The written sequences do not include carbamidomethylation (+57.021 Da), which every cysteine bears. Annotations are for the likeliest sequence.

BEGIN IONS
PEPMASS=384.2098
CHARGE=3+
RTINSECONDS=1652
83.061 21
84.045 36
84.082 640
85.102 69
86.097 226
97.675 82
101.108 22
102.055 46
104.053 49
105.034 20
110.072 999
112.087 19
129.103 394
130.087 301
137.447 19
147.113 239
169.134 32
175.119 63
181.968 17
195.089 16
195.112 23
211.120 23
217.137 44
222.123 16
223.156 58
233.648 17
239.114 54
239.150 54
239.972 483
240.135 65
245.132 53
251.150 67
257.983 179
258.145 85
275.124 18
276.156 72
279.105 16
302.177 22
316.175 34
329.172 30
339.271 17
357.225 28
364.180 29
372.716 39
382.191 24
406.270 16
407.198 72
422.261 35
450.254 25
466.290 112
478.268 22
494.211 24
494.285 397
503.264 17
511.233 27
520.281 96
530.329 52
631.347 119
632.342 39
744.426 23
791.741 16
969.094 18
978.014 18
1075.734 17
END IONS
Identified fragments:
y1 147.113
y2 276.156
y3 407.198
y4 520.281
y5 2+ 329.172
b3 357.225
b4 494.285
b5 631.347
b5 2+ 316.175
b6 744.426
b6 2+ 372.716
y1-H2O 129.103
y1-NH3 130.087
y2-H2O 258.145
b2-NH3 239.150
a4 466.290
TH-CO internal 211.120
LM-CO internal 217.137
HL-CO internal 223.156
TH internal 239.114
LM internal 245.132
HL internal 251.150
HH internal 275.124
HLM internal 382.191
HLME internal 511.233
imm. E-H2O 84.045
imm. K-NH3 84.082
imm. L/I 86.097
imm. K 101.108
imm. E 102.055
imm. M 104.053
imm. H 110.072
imm. R-NH3 112.087
Possible identities:
1. VRTHHLMEK [99%]
Molecular formula: C49H83N17O13S
Precursor error: -0.1 ppm
Cleavages seen: 6 of 8
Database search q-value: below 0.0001
Source protein: Uncharacterized protein (LtaPh_3535400, A0A640KU25)
Protein positions: 401-409
Taxon: Leishmania tarentolae

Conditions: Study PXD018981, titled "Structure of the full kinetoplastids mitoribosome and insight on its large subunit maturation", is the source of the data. Species in the dataset: Leishmania tarentolae and Trypanosoma cruzi cruzi. Protease for the digest: trypsin. Acquired on Q Exactive with HCD.